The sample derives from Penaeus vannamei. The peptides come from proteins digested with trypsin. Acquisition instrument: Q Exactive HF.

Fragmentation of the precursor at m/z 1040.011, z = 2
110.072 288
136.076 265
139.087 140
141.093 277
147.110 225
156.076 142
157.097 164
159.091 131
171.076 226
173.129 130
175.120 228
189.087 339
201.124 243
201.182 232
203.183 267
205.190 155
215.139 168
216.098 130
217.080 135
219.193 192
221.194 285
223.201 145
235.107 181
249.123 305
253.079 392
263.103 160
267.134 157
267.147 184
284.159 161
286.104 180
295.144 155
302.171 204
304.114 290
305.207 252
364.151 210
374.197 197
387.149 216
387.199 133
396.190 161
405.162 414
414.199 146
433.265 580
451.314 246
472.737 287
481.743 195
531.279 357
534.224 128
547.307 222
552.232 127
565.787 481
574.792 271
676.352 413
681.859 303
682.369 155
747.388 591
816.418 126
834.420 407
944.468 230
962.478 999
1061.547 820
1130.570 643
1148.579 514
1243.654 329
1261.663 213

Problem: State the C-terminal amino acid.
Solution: The residue is threonine (T).

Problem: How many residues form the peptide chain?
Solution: A total of 16 residues.

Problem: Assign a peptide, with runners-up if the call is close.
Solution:
#1 (+304.21)-QNEASQVSITSTDFFT (very high, 99%)

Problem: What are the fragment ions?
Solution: 249.123: y2-H2O, 267.134: y2, 284.159: internal-SIT-H2O, 286.104: internal-STD-H2O, 302.171: internal-SIT, 304.114: internal-STD, 364.151: internal-TDF, 396.190: y3-H2O, 405.162: internal-TSTD, 414.199: y3, 433.265: b1, 547.307: b2, 676.352: b3, 747.388: b4, 816.418: b5-H2O, 834.420: b5, 944.468: b6-H2O, 962.478: b6, 1061.547: b7, 1130.570: b8-H2O, 1148.579: b8, 1243.654: b9-H2O, 1261.663: b9

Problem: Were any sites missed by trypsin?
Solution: Missed cleavages: none.